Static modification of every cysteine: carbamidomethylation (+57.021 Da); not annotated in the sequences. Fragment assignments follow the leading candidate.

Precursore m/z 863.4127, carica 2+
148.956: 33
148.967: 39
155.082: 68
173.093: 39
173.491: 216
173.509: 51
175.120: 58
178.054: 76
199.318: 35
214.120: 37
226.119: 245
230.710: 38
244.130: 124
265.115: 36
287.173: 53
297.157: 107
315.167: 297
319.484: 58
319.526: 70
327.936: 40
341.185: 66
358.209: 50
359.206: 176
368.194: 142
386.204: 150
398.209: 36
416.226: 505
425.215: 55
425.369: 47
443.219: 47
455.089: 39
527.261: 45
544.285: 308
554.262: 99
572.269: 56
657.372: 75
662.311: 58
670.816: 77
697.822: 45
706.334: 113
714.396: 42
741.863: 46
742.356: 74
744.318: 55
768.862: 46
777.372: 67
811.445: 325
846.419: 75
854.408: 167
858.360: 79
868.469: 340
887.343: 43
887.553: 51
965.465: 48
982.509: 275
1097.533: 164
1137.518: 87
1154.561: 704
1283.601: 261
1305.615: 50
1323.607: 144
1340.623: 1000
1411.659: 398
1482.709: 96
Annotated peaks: y_1+ +R = 175.120, y_3+ +PS = 359.206, y_4+ +G = 416.226, y_5+ +Q = 544.285, y_6+ +L = 657.372, y_7+ +G = 714.396, y_8+ +P = 811.445, y_9+ +G = 868.469, y_10+ +N = 982.509, y_11+ +D = 1097.533, y_12+ +G = 1154.561, y_13+ +E = 1283.601, y_14+ +G = 1340.623, y_14++ = 670.816, y_15+ +A = 1411.659, y_15++ = 706.334, y_16+ +A = 1482.709, y_17++ +A = 777.372, b_2+ +AT = 173.093, b_3+ +A = 244.130, b_4+ +A = 315.167, b_5+ +A = 386.204, b_7+ +GE = 572.269, b_9+ +GD = 744.318, b_10+ +N = 858.360, y_5-NH3+ = 527.261, y_14-NH3+ = 1323.607, y_15-NH3++ = 697.822, y_17-NH3++ = 768.862, b_2-H2O+ = 155.082, b_3-H2O+ = 226.119, b_4-H2O+ = 297.157, b_5-H2O+ = 368.194, b_6-H2O+ = 425.215, b_7-H2O+ = 554.262, a_4+ = 287.173, a_5+ = 358.209, prec-H2O++ = 854.408, internal AAA = 214.120
Match: ATAAAGEGDNGPGLQGPSR (high, 99%)
Modified residues: none | Chemical formula: C69H112N24O28 | Error: +1.8 ppm | Intensity explained: 83% | Bond coverage: 16 of 18 | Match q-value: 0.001

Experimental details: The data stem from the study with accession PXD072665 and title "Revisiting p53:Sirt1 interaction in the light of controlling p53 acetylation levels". The material is from Homo sapiens. Recorded for this sample: material: recombinant acetylated p53 with Sirt1; genotype: p53 wild type (tetrameric), acetylated by p300; treatment: Sirt1 deacetylation with NAD+; time: 0 min after Sirt1 addition; extract: ArgC digest. Fragmentation | HCD.